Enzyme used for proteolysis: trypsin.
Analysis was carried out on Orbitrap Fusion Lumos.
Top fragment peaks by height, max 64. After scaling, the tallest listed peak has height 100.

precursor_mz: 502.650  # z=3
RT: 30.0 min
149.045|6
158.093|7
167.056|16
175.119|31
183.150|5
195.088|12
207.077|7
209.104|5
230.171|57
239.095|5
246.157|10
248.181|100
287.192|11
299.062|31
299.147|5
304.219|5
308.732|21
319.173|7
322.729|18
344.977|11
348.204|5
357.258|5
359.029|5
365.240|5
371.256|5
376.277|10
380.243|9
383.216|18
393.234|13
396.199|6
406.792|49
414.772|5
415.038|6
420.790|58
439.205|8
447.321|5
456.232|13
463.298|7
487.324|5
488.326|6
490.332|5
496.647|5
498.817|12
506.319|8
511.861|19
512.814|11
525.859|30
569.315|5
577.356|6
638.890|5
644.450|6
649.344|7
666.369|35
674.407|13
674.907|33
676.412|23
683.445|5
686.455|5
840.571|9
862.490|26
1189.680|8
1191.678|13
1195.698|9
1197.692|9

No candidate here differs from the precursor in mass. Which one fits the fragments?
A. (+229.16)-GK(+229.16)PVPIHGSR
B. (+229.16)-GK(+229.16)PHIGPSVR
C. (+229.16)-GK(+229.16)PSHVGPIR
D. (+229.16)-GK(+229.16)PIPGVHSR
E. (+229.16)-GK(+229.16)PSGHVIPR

Choose A, (+229.16)-GK(+229.16)PVPIHGSR. Matched fragment ions of the b and y series: 13 for A, 7 for B, 8 for C, 7 for D and 8 for E.

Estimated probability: 99%
Ions assigned:
y1-NH3+	158.093
y1+	175.119
whole tag	230.171
b1+	287.192
y3+	319.173
b2++	322.729
internal PIH	348.204
b3++	371.256
b4++	420.790
y4-NH3+	439.205
y4+	456.232
p-H2O+++	496.647
b6++	525.859
y5+	569.315
b2+	644.450
y6-NH3+	649.344
y6+	666.369
b4+	840.571
y8+	862.490